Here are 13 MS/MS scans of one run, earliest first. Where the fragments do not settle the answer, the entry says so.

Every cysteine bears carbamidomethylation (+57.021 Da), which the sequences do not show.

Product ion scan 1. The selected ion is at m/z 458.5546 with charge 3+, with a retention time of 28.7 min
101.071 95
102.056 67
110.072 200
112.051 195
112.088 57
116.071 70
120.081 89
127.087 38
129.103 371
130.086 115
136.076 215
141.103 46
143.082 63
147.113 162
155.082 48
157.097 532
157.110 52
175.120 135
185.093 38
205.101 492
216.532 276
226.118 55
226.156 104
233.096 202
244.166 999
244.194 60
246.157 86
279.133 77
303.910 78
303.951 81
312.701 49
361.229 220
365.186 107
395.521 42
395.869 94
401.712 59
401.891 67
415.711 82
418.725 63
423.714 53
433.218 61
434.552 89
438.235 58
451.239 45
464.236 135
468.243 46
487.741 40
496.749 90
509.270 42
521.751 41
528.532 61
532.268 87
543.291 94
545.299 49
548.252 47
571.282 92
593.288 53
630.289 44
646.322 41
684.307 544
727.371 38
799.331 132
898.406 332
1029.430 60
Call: TMVDPNSRNDPK
Estimated probability: 0.99
Taxon: Mus musculus
Fragment assignments:
ion	m/z
y2	244.166
int(PNSRND)	684.307
a2	205.101
y1-H2O	129.103
b2	233.096
y1	147.113
y8++	464.236
y1-NH3	130.086
y2-H2O	226.156
y10++	571.282
y7++	415.711
Imm-R-NH3	112.088
y9++	521.751
Likely co-fragmented peptide: RDLTGPSHAGAYK, charge 3, m/z 458.24; its peaks: y4 438.235, y5 509.270, b5 543.291, b7 727.371

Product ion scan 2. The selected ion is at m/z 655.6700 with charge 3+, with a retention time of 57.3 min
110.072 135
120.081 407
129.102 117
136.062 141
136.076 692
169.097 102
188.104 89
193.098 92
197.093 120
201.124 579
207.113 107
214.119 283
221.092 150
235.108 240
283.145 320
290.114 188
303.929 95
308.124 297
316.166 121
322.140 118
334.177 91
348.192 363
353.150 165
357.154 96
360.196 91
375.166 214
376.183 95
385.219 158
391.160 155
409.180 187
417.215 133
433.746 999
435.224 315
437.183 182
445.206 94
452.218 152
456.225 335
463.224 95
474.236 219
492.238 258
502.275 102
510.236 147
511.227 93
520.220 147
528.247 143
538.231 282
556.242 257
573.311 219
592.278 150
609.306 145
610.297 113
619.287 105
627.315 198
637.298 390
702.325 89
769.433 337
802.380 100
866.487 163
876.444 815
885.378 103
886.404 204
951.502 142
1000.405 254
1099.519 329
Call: VNPFRPGDSEPPVAAGAQR
Estimated probability: 0.90
Taxon: Mus musculus
Fragment assignments:
ion	m/z
y9++	433.746
y17++	876.444
Imm-F	120.081
y8	769.433
b10	1099.519
b2	214.119
y6	573.311
y9	866.487
y8++	385.219
b2-NH3	197.093
y5	502.275

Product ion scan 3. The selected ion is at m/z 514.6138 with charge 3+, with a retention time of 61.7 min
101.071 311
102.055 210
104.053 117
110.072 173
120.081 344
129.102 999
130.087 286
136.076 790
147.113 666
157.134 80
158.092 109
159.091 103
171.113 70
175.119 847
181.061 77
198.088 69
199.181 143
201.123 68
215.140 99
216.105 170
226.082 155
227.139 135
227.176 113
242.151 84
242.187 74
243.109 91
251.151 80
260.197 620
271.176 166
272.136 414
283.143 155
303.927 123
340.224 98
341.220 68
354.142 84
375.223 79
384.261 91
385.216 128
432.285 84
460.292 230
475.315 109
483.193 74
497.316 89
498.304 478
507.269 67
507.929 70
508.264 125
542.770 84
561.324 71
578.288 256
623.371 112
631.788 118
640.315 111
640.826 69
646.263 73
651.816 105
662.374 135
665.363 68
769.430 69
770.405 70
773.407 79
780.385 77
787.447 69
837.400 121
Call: KAFLYEQTESVVK
Estimated probability: 0.90
Taxon: Mus musculus
Fragment assignments:
ion	m/z
y1-H2O	129.102
Imm-Y	136.076
y1	147.113
Imm-F	120.081
Imm-Q	101.071
y1-NH3	130.087
b4	460.292
Imm-E	102.055
y6	662.374
b11-NH3++	640.315
y4	432.285
y7-NH3	773.407
y5	561.324

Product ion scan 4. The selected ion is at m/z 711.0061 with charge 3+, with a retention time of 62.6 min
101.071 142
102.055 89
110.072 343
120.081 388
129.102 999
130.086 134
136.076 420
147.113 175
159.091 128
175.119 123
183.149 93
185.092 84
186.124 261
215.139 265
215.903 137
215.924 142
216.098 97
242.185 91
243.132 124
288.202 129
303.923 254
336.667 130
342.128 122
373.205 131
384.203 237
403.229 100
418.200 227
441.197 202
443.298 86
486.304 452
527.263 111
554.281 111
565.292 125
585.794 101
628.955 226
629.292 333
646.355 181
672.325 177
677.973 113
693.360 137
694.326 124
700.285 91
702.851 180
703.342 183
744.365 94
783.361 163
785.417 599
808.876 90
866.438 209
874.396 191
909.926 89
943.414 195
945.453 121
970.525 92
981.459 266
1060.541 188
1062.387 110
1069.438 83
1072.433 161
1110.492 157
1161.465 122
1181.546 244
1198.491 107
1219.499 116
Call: VFHMECEEVGKPSDPLTR
Estimated probability: 0.90
Taxon: Mus musculus
Fragment assignments:
ion	m/z
y7	785.417
y4	486.304
Imm-F	120.081
Imm-H	110.072
y16+++ iso1	629.292
y3-H2O++	186.124
b3	384.203
y16+++	628.955
y15++	874.396
y1	175.119
b9	1161.465
b8	1062.387
y13++	744.365
y9	970.525
y14++	808.876
Imm-E	102.055

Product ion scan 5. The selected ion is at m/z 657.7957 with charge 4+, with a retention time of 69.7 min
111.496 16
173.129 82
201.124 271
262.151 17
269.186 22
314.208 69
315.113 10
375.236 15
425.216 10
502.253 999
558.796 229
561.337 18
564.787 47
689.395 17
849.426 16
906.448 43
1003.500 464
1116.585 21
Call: ADEMYDKCIDLEPDNATTYVHK
Estimated probability: 0.60
Fragment assignments: -

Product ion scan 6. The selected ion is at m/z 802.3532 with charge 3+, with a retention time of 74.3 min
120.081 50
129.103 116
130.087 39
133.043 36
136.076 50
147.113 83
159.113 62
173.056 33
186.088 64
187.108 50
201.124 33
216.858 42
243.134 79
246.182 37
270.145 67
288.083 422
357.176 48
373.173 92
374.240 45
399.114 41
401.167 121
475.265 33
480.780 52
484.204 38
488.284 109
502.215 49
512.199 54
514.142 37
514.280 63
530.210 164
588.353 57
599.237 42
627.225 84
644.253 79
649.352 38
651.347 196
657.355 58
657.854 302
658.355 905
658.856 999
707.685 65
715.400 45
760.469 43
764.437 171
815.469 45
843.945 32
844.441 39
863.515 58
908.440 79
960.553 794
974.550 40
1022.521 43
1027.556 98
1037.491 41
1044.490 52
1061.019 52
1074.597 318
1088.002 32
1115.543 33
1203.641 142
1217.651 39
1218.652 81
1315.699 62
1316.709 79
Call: GHEGPVCCCSFSPDGGILATAGR
Estimated probability: 0.60
Fragment assignments:
ion	m/z
y11	1027.556
y11++	514.280
y6	588.353
Imm-F	120.081
y9	815.469
Imm-C(cam)	133.043
y5	475.265
Likely co-fragmented peptide: DGDLENPVLYNGAVK, charge 2, m/z 802.40; its peaks: y1 147.113, b2 173.056, y2 246.182, b3 288.083, y4 374.240, b4 401.167, y5 488.284, b5 530.210, b6 644.253, y6 651.347, y7 764.437, y9 960.553, y10 1074.597, y11 1203.641

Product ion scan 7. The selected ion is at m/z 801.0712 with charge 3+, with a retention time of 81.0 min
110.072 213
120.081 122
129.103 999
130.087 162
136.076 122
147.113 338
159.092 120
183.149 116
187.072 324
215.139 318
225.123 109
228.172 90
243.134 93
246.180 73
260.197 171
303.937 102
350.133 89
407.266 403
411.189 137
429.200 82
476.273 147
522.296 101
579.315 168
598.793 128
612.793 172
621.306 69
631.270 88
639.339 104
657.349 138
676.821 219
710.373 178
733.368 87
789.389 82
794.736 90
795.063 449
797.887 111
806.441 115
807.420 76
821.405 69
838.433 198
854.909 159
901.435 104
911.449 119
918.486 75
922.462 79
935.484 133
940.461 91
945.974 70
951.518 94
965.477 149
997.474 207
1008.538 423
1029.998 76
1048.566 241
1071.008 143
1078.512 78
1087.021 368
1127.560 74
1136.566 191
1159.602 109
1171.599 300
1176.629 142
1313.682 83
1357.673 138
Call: TLTTPYFRDEELSCTVVELK
Estimated probability: 0.90
Taxon: Mus musculus
Fragment assignments:
ion	m/z
y1-H2O	129.103
precursor-H2O+++	795.063
y1	147.113
b2	215.139
y9	1048.566
b10++	612.793
y2	260.197
y1-NH3	130.087
y8	935.484
Imm-Y	136.076
Imm-F	120.081
y10-H2O	1159.602
y13++	789.389
b9-NH3	1078.512
Likely co-fragmented peptide: ELGEYGLQAYTEVK, charge 2, m/z 800.40; its peaks: b2 243.134, y2 246.180, b4 429.200, y4 476.273, y6 710.373, y7 838.433, y8 951.518, y9 1008.538, y10 1171.599

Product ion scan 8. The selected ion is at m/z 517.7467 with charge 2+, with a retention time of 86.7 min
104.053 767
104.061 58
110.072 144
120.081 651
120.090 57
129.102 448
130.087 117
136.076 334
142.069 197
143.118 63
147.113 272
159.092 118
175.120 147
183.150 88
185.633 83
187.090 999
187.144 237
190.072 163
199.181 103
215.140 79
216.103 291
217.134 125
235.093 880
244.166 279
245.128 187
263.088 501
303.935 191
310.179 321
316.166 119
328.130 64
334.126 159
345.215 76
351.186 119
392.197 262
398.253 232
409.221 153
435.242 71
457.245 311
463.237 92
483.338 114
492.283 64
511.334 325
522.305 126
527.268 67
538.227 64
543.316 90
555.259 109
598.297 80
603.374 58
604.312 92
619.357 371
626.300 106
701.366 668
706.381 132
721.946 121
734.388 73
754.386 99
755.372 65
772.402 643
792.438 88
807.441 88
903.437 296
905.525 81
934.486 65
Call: MMAPFFYK
Estimated probability: 0.99
Taxon: Mus musculus
Fragment assignments:
ion	m/z
a2	235.093
Imm-M	104.053
y5	701.366
Imm-F	120.081
y6	772.402
b2	263.088
y1-H2O	129.102
Imm-Y	136.076
y2	310.179
y3	457.245
y7	903.437
y1	147.113
int(PFF)	392.197
int(PF)	245.128
b3	334.126
int(PF-CO)	217.134
y5++	351.186
int(APF)	316.166
y1-NH3	130.087
int(PFFY)	555.259
int(APFF)	463.237
y4	604.312
y6-NH3	755.372

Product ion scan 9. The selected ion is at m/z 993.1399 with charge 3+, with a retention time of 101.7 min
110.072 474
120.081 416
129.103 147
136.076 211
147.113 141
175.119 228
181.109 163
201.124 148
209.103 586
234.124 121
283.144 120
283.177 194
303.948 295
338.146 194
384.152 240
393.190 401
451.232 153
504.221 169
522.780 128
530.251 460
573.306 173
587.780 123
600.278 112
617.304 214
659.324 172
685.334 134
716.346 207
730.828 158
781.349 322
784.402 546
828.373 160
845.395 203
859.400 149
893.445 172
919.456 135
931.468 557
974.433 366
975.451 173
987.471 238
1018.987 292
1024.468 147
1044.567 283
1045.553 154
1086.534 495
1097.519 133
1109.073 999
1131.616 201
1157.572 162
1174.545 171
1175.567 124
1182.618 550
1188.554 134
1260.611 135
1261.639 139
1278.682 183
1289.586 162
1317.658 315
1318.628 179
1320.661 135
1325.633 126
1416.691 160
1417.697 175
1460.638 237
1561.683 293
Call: HAELSFVFLTDGVTGNDSLEESVHSMR
Estimated probability: 0.99
Taxon: Mus musculus
Fragment assignments:
ion	m/z
b2	209.103
b8	931.468
b7	784.402
Imm-H	110.072
y4	530.251
Imm-F	120.081
y3	393.190
y8	974.433
y14++	781.349
b12	1317.658
y14	1561.683
b9	1044.567
precursor-NH3+++	987.471
y13	1460.638
y1	175.119
y6	716.346
y7	845.395
b3	338.146
b13 iso1	1417.697
b10++	573.306
b12++	659.324
y10	1174.545
a2	181.109
y11	1289.586
y7-NH3	828.373
b13	1416.691
y13++	730.828
b4	451.232
y16++	859.400
int(LS)	201.124
b11	1260.611
b6	685.334
y20++	1097.519
b9++	522.780
y10++	587.780

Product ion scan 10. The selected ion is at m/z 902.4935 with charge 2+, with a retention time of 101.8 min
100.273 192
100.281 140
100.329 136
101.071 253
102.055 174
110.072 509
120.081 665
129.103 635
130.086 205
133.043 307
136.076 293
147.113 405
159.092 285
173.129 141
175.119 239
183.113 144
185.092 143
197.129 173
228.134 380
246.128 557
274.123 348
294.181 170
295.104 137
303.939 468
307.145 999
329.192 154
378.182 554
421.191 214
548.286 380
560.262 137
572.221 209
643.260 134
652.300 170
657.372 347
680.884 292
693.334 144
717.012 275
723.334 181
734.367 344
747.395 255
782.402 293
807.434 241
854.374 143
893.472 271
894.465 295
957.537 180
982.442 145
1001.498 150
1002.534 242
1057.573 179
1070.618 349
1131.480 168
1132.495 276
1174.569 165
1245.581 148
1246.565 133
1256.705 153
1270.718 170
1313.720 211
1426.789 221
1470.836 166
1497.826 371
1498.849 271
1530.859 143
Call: CIFLGRPIIWGLACK
Estimated probability: 0.99
Taxon: Mus musculus
Fragment assignments:
ion	m/z
y2	307.145
Imm-F	120.081
y1-H2O	129.103
a2	246.128
y3	378.182
y1	147.113
y5	548.286
b13	1497.826
b9	1070.618
b2	274.123
b11++	657.372
y6	734.367
a1	133.043
Imm-W	159.092
b6	747.395
b12	1426.789
b3	421.191
b11	1313.720
y1-NH3	130.086
b8	957.537
y11	1270.718
b10	1256.705
y13	1530.859

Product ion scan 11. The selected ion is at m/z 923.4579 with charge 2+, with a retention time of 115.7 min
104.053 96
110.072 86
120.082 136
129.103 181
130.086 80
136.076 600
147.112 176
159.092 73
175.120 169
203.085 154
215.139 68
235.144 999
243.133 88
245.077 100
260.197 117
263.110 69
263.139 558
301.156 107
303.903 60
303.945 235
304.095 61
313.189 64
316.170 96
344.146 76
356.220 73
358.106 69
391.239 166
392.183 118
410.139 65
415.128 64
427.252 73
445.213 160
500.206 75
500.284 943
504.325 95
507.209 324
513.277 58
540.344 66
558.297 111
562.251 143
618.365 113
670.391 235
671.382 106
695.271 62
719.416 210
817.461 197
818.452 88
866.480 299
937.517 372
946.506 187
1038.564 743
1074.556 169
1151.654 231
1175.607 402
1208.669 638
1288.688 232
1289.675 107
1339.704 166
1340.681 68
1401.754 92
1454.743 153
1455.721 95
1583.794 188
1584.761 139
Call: YVEDMGLTAFTNLMIK
Estimated probability: 0.99
Taxon: Mus musculus
Fragment assignments:
ion	m/z
a2	235.144
y9	1038.564
y11	1208.669
Imm-Y	136.076
b2	263.139
y8	937.517
b4	507.209
y7	866.480
y10	1151.654
y6	719.416
y14	1583.794
y1-H2O	129.103
y1	147.112
y3	391.239
y12	1339.704
y13	1454.743
Imm-F	120.082
b3	392.183
y2	260.197
y5	618.365
int(ED)	245.077
Imm-M	104.053
y4	504.325
y1-NH3	130.086
int(VED)	344.146
int(LT)	215.139
b6	695.271
int(DMG)	304.095
Likely co-fragmented peptide: MALELLTQEFGIPVER, charge 2, m/z 923.49; its peaks: y1 175.120, b2 203.085, b3 316.170, b4 445.213, y4 500.284, b5 558.297, y6 670.391, b6 671.382, y7 817.461, y8 946.506, y9 1074.556, y10 1175.607, y11 1288.688

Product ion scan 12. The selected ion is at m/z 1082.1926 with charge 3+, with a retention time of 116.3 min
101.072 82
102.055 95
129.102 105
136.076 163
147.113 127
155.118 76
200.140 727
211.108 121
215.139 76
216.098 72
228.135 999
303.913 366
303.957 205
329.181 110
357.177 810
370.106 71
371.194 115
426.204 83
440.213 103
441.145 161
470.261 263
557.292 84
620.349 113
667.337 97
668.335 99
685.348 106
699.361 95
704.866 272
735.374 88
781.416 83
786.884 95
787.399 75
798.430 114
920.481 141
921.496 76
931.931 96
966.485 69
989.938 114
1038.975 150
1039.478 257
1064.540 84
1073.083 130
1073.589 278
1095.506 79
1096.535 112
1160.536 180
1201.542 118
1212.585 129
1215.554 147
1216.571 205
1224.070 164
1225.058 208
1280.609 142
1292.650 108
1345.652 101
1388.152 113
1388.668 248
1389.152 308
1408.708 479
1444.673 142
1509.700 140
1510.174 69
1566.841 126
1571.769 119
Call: NLELSQIQEIVDCMYPVEYGKDSCIIK
Estimated probability: 0.99
Taxon: Mus musculus
Fragment assignments:
ion	m/z
b2	228.135
b3	357.177
a2	200.140
y12	1408.708
y12++	704.866
b4	470.261
y17++ iso1	1039.478
y20++	1224.070
Imm-Y	136.076
y17++	1038.975
y20-NH3++	1215.554
y21++	1280.609
y24++	1444.673
y8	920.481
y10	1212.585
y1	147.113
b2-NH3	211.108
y13	1571.769
int(IQE)	371.194
b7	798.430
y23++	1388.152
y5	620.349
a3	329.181
b6	685.348
y1-H2O	129.102
b6-NH3	668.335
b6-H2O	667.337
y15++	931.931
Imm-E	102.055
y6	735.374
b5	557.292
b7-NH3	781.416
Imm-Q	101.072
y18++	1095.506
int(SQ)	216.098

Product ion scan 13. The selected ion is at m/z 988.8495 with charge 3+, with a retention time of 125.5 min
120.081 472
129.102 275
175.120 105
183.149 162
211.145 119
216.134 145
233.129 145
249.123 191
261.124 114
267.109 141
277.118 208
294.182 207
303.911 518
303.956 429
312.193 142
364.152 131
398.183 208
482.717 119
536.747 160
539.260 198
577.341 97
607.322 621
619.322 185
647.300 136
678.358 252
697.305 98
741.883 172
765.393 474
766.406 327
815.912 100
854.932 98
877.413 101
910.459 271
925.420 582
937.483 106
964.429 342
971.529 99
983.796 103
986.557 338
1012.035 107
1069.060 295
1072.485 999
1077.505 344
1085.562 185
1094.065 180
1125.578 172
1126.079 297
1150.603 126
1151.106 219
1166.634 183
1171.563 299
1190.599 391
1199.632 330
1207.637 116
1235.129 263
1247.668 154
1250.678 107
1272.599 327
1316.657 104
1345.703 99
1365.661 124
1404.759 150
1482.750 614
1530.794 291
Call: FESTSILQTLSKFPITVFCSAPTAYR
Estimated probability: 0.99
Taxon: Mus musculus
Fragment assignments:
ion	m/z
y9	1072.485
y5	607.322
y13	1482.750
y8	925.420
y7	765.393
Imm-F	120.081
b11-NH3	1190.599
y11	1272.599
y10	1171.563
y6	678.358
y20++ iso1	1151.106
b2	277.118
int(PIT-H2O)	294.182
a2	249.123
y19-NH3++	1085.562
y19++	1094.065
b13++	741.883
int(PI-CO)	183.149
y9++	536.747
int(SK)	216.134
int(PIT)	312.193
b6-H2O	647.300
b3	364.152
y20++	1150.603
int(PI)	211.145
b11	1207.637
b18-NH3++	1012.035
y22++	1250.678
y1	175.120

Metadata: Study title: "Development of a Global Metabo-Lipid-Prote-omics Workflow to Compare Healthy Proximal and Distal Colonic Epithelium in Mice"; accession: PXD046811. The sample under study is from Mus musculus. The sample: genotype: wild type; health: healthy. Proteins were subjected to digestion with trypsin. The instrument in this experiment was Q Exactive HF-X; ions were fragmented by HCD.